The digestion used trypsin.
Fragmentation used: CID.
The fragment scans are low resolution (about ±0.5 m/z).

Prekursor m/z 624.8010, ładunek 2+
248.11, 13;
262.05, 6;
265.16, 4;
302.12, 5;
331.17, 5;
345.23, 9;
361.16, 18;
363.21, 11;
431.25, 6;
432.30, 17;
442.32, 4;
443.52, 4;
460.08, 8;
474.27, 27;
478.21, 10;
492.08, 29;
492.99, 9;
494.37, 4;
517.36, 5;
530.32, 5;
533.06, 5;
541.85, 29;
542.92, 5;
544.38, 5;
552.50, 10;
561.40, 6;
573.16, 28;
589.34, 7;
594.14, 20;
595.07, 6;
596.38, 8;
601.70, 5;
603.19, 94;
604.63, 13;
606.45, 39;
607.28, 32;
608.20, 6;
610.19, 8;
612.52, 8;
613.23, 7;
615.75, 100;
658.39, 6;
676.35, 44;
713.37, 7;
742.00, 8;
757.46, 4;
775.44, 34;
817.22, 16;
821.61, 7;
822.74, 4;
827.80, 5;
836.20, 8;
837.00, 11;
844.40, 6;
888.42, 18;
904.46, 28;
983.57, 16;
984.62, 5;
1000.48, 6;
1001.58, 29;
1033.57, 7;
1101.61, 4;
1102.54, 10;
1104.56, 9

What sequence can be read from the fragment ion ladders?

The 2+ precursor at m/z 624.8010 corresponds to a neutral mass of 1247.587 Da.

Starting from water plus a proton (19.018), the y series reads from the C-terminus:
y2 248.11: +229.09 = maybe D + N, or K/Q + T; order not shown
y3 361.16: +113.05 = L/I
y4 432.30: +71.14 = A
y5 561.40: +129.10 = E
y6 676.35: +114.95 = D
y7 775.44: +99.09 = V
y8 904.46: +129.02 = E
y9 1033.57: +129.11 = E
y10 1104.56: +70.99 = A
Whole peptide (MH+) minus the last y ion: 144.03 = maybe G + S; order not shown

b fragments, read from the N-terminus, starting with one proton (1.007):
b? 345.23: +344.22 = residues left unassigned
b? 474.27: +129.04 = E
b? 573.16: +98.89 = V
b? 817.22: +244.06 = maybe D + E, or F + P, or L/I + M, or M(+15.99) + P; order not shown
b? 888.42: +71.20 = A
b? 1001.58: +113.16 = L/I
b? 1102.54: +100.96 = T
Taking water and the last b ion from MH+ leaves 128.04 = K/Q

That gives <gap 144.03>AEEVDEALT(K/Q); these steps do not settle the rest. I and L are not distinguished.

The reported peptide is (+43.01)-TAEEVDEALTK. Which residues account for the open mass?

(+43.01)-T accounts for the 144.03 gap (calc. 144.053).
The whole peptide comes to 1247.588 Da, against 1247.587 measured.

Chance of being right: 90%
Annotation:
248.11,y2
345.23,b3
361.16,y3
432.30,y4
474.27,b4
517.36,y9^2
561.40,y5
573.16,b5
615.75,p-H2O^2
658.39,y6-H2O
676.35,y6
757.46,y7-H2O
775.44,y7
817.22,b7
888.42,b8
904.46,y8
983.57,b9-H2O
984.62,b9-H2O isotope
1001.58,b9
1033.57,y9
1102.54,b10
1104.56,y10